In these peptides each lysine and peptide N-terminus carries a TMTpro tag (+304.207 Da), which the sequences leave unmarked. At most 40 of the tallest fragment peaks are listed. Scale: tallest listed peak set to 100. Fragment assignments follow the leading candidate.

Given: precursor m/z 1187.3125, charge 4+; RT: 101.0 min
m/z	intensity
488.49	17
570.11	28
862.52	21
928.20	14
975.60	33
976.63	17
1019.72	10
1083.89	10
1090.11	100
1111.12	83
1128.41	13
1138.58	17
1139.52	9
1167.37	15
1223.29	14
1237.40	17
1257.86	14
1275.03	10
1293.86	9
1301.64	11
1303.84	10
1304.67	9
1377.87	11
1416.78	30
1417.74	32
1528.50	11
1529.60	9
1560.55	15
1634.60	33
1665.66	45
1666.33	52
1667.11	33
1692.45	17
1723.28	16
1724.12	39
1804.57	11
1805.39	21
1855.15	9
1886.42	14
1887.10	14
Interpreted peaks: 488.49 b7^2 | 862.52 b6 | 975.60 b7 | 976.63 b7 isotope | 1138.58 b8 | 1139.52 b8 isotope | 1301.64 b9 | 1416.78 b10 | 1417.74 b10 isotope | 1560.55 y26^2 | 1665.66 y28^2 | 1723.28 y29^2 | 1804.57 y30^2 | 1886.42 y31^2
Leading candidate: VTANTAIYYDPNPQSTVVAEDQEWVNVYYEM[Dioxidation]PDFDVAR 0.25; else VTANTAIYYDPNPQSTVVAEDQEW[Dioxidation]VNVYYEMPDFDVAR 0.05
Measured neutral mass: 4745.221 Da

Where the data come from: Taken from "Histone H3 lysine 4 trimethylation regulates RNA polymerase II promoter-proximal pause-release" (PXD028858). Sample species: Mus musculus. The study asks how acute loss of H3K4me3, induced by auxin-triggered degradation of the SET1/COMPASS subunit DPY30 in mouse embryonic stem cells, affects RNA polymerase II transcription. In this dataset the RNA polymerase II interactome is compared between DMSO-treated (0 h) and auxin-treated (8 h) DPY30-mAID cells, using RNA polymerase II and IgG immunoprecipitations quantified together by TMTpro multiplexing. Experimental condition: strain: E14 embryonic stem cells, DPY30-mAID; material: cells; extract: immunoprecipitate; mixed conditions: vehicle (DMSO) 0 h and auxin 8 h; anti-RNA polymerase II and IgG control pull-downs. Digest: trypsin. The spectra come from Orbitrap Fusion Lumos, and fragmentation was by CID. Low-resolution MS/MS; allow 0.5 m/z on fragment masses.